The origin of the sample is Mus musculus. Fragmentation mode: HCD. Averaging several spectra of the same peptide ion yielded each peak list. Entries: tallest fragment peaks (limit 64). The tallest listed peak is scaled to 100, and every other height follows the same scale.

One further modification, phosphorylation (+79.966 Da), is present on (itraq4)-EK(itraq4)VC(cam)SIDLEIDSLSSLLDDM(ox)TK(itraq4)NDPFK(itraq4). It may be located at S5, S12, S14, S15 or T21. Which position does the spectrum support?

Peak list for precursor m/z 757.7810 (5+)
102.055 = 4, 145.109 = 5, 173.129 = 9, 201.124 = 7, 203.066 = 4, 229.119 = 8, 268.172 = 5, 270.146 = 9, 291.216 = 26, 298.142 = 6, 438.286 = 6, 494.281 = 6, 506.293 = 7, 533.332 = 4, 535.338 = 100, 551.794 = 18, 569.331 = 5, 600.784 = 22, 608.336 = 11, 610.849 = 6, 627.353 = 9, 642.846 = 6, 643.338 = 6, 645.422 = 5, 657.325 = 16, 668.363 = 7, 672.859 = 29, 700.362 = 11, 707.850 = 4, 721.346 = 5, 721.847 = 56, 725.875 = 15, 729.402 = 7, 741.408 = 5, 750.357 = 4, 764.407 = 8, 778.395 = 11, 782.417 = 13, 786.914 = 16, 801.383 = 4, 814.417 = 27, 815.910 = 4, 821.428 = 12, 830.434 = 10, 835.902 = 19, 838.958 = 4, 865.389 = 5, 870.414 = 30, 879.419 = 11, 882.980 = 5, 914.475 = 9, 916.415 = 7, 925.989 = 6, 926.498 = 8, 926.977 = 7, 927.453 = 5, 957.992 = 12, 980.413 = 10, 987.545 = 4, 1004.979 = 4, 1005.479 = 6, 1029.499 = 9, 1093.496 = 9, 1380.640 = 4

The signal assigned to b7++ at 600.784, b9++ at 721.847 and b11++ at 835.902 is compatible with S5 and not with S12. Looking at b7++ at 600.784, b9++ at 721.847 and b11++ at 835.902, the match is with S5, not with S14. Checked against b7++ at 600.784, b9++ at 721.847 and b11++ at 835.902: S5 fits, no fit for S15. S5 is the site: (itraq4)-EK(itraq4)VC(cam)S(ph)IDLEIDSLSSLLDDM(ox)TK(itraq4)NDPFK(itraq4).

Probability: 99%
Annotated peaks: y1 (291.216), y2 (438.286), y3 (535.338), y3++ (268.172), y5 (764.407), y7++ (569.331), y8++ (642.846), y9++ (700.362), y11++ (814.417), y13++ (914.475), y14++ (957.992), b3 (645.422), b7++ (600.784), b8++ (657.325), b9++ (721.847), b10++ (778.395), b11++ (835.902), b12++ (879.419), y8-CH4SO++ (610.849), y9-CH4SO++ (668.363), y11-CH4SO++ (782.417), y14-CH4SO++ (925.989), b6-H3PO4++ (494.281), b7-H3PO4++ (551.794), b8-H3PO4++ (608.336), b9-H3PO4++ (672.859), b10-H3PO4++ (729.402), b11-H3PO4++ (786.914), b12-H3PO4++ (830.434), b12-H2O++ (870.414), b13-NH3++ (927.453), int(SL-CO) (173.129), int(SL) (201.124), int(DS) (203.066), int(ID) (229.119), imm E (102.055), cleaved tag (145.109), y8++ iso1 (643.338), y14-CH4SO++ iso1 (926.498)